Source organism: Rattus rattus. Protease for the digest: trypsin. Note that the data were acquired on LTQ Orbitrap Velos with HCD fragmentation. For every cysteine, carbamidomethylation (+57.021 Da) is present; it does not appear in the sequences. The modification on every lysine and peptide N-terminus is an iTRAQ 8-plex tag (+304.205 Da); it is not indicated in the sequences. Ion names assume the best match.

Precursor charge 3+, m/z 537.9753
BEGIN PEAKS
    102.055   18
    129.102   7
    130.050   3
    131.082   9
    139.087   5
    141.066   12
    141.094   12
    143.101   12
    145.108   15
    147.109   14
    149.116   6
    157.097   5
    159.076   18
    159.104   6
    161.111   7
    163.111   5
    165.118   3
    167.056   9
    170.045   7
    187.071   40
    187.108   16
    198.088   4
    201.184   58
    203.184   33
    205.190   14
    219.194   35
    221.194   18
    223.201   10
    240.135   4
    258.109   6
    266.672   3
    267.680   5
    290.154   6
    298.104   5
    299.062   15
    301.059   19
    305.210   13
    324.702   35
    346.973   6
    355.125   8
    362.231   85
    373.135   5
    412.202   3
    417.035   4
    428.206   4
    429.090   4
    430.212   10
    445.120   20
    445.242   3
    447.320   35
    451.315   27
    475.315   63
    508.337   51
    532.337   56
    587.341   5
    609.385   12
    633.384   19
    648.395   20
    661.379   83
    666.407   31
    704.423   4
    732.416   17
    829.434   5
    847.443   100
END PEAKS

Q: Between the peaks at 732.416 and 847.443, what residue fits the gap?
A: The match is aspartate (D): gap 115.027, residue mass 115.027.

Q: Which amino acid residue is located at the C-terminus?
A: K, lysine.

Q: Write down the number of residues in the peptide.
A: A total of 11 residues.

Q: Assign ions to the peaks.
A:
- 451.315: y(1) +K
- 508.337: y(2) +G
- 609.385: y(3) +T
- 666.407: y(4) +G
- 362.231: b(1) +G
- 475.315: b(2) +L
- 532.337: b(3) +G
- 661.379: b(4) +E
- 732.416: b(5) +A
- 847.443: b(6) +D
- 648.395: y(4)-H2O
- 324.702: y(4)-H2O(2+)
- 829.434: b(6)-H2O
- 447.320: a(2)
- 633.384: a(4)
- 704.423: a(5)
- 129.102: int. VG-CO
- 131.082: int. GT-CO
- 141.066: int. GT-H2O
- 157.097: int. VG
- 159.076: int. GT
- 187.071: int. GE
- 258.109: int. GEA
- 373.135: int. GEAD
- 102.055: immonium E
- 305.210: whole tag

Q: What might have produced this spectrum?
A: GLGEADVGTGK
Reliability: confident

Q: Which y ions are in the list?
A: y1, y2, y3 and y4.